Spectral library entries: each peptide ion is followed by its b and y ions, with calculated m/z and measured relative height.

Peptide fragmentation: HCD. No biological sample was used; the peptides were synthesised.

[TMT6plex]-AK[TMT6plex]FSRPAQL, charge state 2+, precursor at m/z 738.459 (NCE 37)
(1175.710 12) (y8) | (1048.667 6) (b5) | (892.566 8) (b4) | (818.452 14) (y7) | (805.534 9) (b3) | (672.911 56) (b8++) | (671.383 15) (y6) | (658.465 17) (b2) | (608.882 43) (b7++) | (588.359 10) (y8++) |
(584.352 9) (y5) | (573.363 5) (b6++) | (524.837 100) (b5++) | (446.786 7) (b4++) | (428.250 25) (y4) | (331.198 2) (y3) | (301.207 18) (b1) | (260.160 9) (y2)

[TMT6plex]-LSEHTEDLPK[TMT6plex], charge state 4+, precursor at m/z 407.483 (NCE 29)
(1041.505 1) (b7) | (696.388 5) (b4) | (577.798 6) (b8++) | (559.329 2) (b3) | (521.256 100) (b7++) | (473.328 53) (y2) | (463.743 10) (b6++) | (430.286 1) (b2) | (399.221 11) (b5++) | (376.276 47) (y1) |
(348.698 6) (b4++) | (237.168 46) (y2++)

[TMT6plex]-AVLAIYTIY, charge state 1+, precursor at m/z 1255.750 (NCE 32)
(1074.676 2) (b8) | (961.592 22) (b7) | (860.544 33) (b6) | (697.481 67) (b5) | (584.397 100) (b4) | (513.360 41) (b3) | (400.276 27) (b2) | (301.207 12) (b1)

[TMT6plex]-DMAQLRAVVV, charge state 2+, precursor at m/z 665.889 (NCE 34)
(986.582 66) (y9) | (855.541 21) (y8) | (788.417 23) (b5) | (784.504 9) (y7) | (675.333 80) (b4) | (656.445 11) (y6) | (607.350 100) (b9++) | (557.816 80) (b8++) | (547.275 28) (b3) | (543.361 9) (y5) |
(508.281 26) (b7++) | (476.238 19) (b2) | (472.763 77) (b6++) | (345.197 89) (b1) | (217.155 26) (y2) | (118.086 5) (y1)

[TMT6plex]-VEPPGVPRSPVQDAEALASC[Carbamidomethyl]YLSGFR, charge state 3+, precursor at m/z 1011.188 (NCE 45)
(1883.896 3) (y17) | (1587.869 2) (b13) | (1559.716 5) (y14) | (1444.689 27) (y13) | (1373.652 11) (y12) | (1287.642 8) (y24++) | (1244.609 21) (y11) | (1239.116 4) (y23++) | (1190.589 3) (y22++) | (1173.572 12) (y10) |
(1112.544 6) (y20++) | (1060.488 18) (y9) | (1022.057 3) (b18++) | (989.451 13) (y8) | (986.539 6) (b17++) | (929.997 17) (b16++) | (902.419 7) (y7) | (894.478 26) (b15++) | (829.957 8) (b14++) | (808.477 30) (b6) |
(794.438 24) (b13++) | (742.388 12) (y6) | (736.925 6) (b12++) | (709.408 39) (b5) | (672.896 5) (b11++) | (579.325 9) (y5) | (555.334 16) (b3) | (531.319 4) (b8++) | (466.241 13) (y4) | (458.281 100) (b2) |
(379.209 9) (y3) | (329.239 78) (b1) | (322.187 5) (y2) | (175.119 47) (y1)

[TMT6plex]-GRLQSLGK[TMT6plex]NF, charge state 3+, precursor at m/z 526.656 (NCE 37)
(1135.667 4) (y8) | (1022.583 6) (y7) | (941.573 12) (b7) | (894.525 30) (y6) | (884.552 4) (b6) | (807.493 30) (y5) | (771.467 4) (b5) | (694.409 100) (y4) | (684.435 8) (b4) | (637.387 44) (y3) |
(556.377 22) (b3) | (471.290 6) (b7++) | (443.293 8) (b2) | (442.779 6) (b6++) | (386.237 10) (b5++) | (342.721 6) (b4++) | (280.129 6) (y2) | (278.692 4) (b3++) | (222.150 14) (b2++) | (166.086 16) (y1)

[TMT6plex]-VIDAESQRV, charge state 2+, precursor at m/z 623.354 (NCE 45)
(917.469 13) (y8) | (844.461 8) (b6) | (804.385 7) (y7) | (757.429 35) (b5) | (689.358 48) (y6) | (628.387 45) (b4) | (618.321 2) (y5) | (564.814 4) (b8++) | (557.350 100) (b3) | (489.278 27) (y4) |
(442.323 24) (b2) | (402.246 6) (y3) | (329.239 69) (b1) | (274.187 9) (y2) | (118.086 3) (y1)

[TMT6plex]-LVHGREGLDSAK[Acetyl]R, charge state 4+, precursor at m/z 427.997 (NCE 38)
(917.469 3) (y8) | (788.426 6) (y7) | (647.359 8) (b10++) | (634.329 14) (y11++) | (618.321 34) (y5) | (603.843 64) (b9++) | (579.382 6) (b3) | (565.799 66) (y10++) | (546.330 18) (b8++) | (503.294 79) (y4) |
(489.788 59) (b7++) | (461.277 13) (b6++) | (442.323 92) (b2) | (431.909 3) (b10+++) | (423.222 11) (y11+++) | (416.262 59) (y3) | (402.898 25) (b9+++) | (396.756 7) (b5++) | (364.556 3) (b8+++) | (345.224 65) (y2) |
(343.254 100) (b1) | (326.861 26) (b7+++) | (307.854 6) (b6+++) | (290.194 9) (b3++) | (264.840 1) (b5+++) | (252.150 3) (y4++) | (208.634 5) (y3++) | (175.119 45) (y1) | (173.116 2) (y2++)

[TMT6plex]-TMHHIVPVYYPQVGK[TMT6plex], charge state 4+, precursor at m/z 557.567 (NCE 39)
(1144.650 2) (b8) | (948.529 19) (b6) | (920.540 2) (y6) | (849.460 14) (b5) | (757.477 15) (y5) | (736.376 16) (b4) | (735.892 4) (b10++) | (660.424 10) (y4) | (654.360 12) (b9++) | (640.366 9) (y9++) |
(599.317 30) (b3) | (572.829 30) (b8++) | (532.366 69) (y3) | (523.294 11) (b7++) | (474.768 85) (b6++) | (462.258 5) (b2) | (460.774 14) (y6++) | (433.297 100) (y2) | (425.234 61) (b5++) | (379.242 16) (y5++) |
(376.276 37) (y1) | (368.692 79) (b4++) | (331.218 2) (b1) | (217.152 1) (y2++)

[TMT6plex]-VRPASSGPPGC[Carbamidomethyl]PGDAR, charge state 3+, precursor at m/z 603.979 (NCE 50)
(1135.642 1) (b10) | (983.436 1) (y10) | (926.415 2) (y9) | (884.515 15) (b7) | (829.362 15) (y8) | (827.494 6) (b6) | (740.462 2) (b5) | (732.309 8) (y7) | (675.288 2) (y6) | (568.325 4) (b10++) |
(539.814 2) (b9++) | (515.257 13) (y5) | (491.288 12) (b8++) | (485.340 6) (b2) | (442.761 23) (b7++) | (418.204 2) (y4) | (414.250 4) (b6++) | (370.734 2) (b5++) | (361.183 2) (y3) | (329.239 14) (b1) |
(327.218 2) (b4++) | (246.156 100) (y2) | (243.174 3) (b2++) | (175.119 37) (y1)

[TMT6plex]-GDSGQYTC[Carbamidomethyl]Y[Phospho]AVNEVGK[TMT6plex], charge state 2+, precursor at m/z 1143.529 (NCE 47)
(1098.472 12) (b8) | (938.442 14) (b7) | (837.394 30) (b6) | (775.451 12) (y5) | (674.331 91) (b5) | (661.408 8) (y4) | (546.272 39) (b4) | (532.366 23) (y3) | (489.251 31) (b3) | (433.297 59) (y2) |
(402.219 100) (b2) | (376.276 34) (y1) | (287.192 20) (b1)

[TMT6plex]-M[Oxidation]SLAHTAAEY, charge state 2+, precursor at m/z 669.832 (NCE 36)
(957.503 2) (b7) | (886.465 3) (b6) | (785.418 11) (b5) | (691.305 3) (y6) | (648.359 100) (b4) | (579.295 9) (b9++) | (577.322 24) (b3) | (514.773 23) (b8++) | (479.255 26) (b7++) | (464.238 7) (b2) |
(443.736 58) (b6++) | (393.212 65) (b5++) | (382.161 2) (y3) | (377.206 3) (b1) | (311.124 2) (y2) | (182.081 6) (y1)

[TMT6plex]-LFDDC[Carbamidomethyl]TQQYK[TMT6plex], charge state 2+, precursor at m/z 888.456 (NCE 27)
(1433.657 48) (y9) | (1400.635 23) (b9) | (1286.588 28) (y8) | (1237.572 30) (b8) | (1171.562 70) (y7) | (1109.513 20) (b7) | (1056.535 76) (y6) | (981.455 15) (b6) | (896.504 15) (y5) | (795.456 17) (y4) |
(720.377 94) (b4) | (717.332 2) (y9++) | (667.398 29) (y3) | (605.350 100) (b3) | (539.339 44) (y2) | (490.323 28) (b2) | (376.276 58) (y1) | (343.254 65) (b1)